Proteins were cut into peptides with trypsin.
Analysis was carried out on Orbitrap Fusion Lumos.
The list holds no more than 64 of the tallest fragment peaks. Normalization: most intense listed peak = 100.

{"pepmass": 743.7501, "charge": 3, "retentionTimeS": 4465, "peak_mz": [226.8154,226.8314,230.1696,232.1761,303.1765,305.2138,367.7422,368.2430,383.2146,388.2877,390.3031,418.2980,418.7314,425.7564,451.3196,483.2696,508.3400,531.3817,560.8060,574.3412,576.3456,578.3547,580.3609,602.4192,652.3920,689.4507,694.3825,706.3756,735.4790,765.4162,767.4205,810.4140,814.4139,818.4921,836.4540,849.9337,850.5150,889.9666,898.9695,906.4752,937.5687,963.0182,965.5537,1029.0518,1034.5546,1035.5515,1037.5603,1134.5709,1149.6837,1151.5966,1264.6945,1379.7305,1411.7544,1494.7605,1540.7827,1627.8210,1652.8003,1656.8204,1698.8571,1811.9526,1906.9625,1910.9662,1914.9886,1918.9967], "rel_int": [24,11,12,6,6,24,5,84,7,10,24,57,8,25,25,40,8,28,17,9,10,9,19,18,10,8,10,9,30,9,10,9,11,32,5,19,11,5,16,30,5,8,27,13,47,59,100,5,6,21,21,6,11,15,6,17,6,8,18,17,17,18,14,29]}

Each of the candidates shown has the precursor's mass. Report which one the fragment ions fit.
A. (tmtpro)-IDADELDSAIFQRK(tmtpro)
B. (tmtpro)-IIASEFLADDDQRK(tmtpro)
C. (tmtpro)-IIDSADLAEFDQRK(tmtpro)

Answer B: (tmtpro)-IIASEFLADDDQRK(tmtpro). Counting the matched b and y ions gives 8 for A, 25 for B and 14 for C.

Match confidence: firm, 99%
What each peak is: y1 451.3196, y3 735.4790, y3^2+ 368.2430, y4^2+ 425.7564, y5^2+ 483.2696, y7 1151.5966, y9 1411.7544, y9^2+ 706.3756, y10 1540.7827, y11 1627.8210, y11^2+ 814.4139, y12 1698.8571, y12^2+ 849.9337, y13 1811.9526, y13^2+ 906.4752, b1 418.2980, b2 531.3817, b3 602.4192, b4 689.4507, b5 818.4921, b6 965.5537, b8 1149.6837, b10 1379.7305, b11 1494.7605, b13^2+ 889.9666, y7-NH3 1134.5709, a1 390.3031, a6 937.5687, tag ion 305.2138